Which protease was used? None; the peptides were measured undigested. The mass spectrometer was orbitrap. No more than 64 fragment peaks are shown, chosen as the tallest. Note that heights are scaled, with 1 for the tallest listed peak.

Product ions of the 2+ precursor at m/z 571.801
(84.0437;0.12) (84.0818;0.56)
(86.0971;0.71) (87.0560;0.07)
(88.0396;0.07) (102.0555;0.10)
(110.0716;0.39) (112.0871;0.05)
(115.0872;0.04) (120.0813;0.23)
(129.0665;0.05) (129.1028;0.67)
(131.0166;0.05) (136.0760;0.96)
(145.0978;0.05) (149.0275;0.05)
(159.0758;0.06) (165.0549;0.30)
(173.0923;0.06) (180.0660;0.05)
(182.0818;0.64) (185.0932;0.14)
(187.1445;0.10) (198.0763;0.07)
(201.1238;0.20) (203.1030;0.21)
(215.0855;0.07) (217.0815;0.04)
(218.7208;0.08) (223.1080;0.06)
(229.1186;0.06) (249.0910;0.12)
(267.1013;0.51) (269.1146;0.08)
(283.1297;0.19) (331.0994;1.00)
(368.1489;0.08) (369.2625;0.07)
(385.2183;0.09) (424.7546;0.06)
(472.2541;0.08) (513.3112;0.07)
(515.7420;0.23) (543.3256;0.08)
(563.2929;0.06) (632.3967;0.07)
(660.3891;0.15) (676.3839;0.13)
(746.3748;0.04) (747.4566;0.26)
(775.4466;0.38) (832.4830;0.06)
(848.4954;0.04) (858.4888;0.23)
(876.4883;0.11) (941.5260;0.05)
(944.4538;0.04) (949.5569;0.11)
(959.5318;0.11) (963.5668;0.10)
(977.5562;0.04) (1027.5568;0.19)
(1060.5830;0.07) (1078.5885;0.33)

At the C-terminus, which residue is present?
It is methionine (M).

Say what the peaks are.
m/z 136.08: imm(Y)
m/z 86.10: imm(L/I)
m/z 84.08: imm(K-17)
m/z 267.10: y2
m/z 775.45: b6
m/z 747.46: a6
m/z 858.49: b7-18
m/z 203.10: y2-64
m/z 201.12: a2
m/z 1027.56: y8
m/z 676.38: b5
m/z 249.09: y2-18
m/z 959.53: b8-18
m/z 876.49: b7
m/z 963.57: y8-64
m/z 102.06: y1-64
m/z 385.22: b3
m/z 368.15: y3
m/z 513.31: b4
m/z 88.04: a1
m/z 563.29: prec-17^2
m/z 229.12: b2
m/z 112.09: imm(R-17)
m/z 977.56: b8
m/z 848.50: a7

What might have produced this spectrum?
DLRKYVTTM[+15.9949] (secure)

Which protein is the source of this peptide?
Golgi-resident adenosine 3',5'-bisphosphate 3'-phosphatase (BPNT2, Q9NX62), residues 185 to 193.

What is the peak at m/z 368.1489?
m/z 368.1489 corresponds to y3, i.e. the last 3 residues (TTM), charge 1+.

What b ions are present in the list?
b2, b3, b4, b5, b6, b7 and b8.

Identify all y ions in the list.
y2, y3 and y8.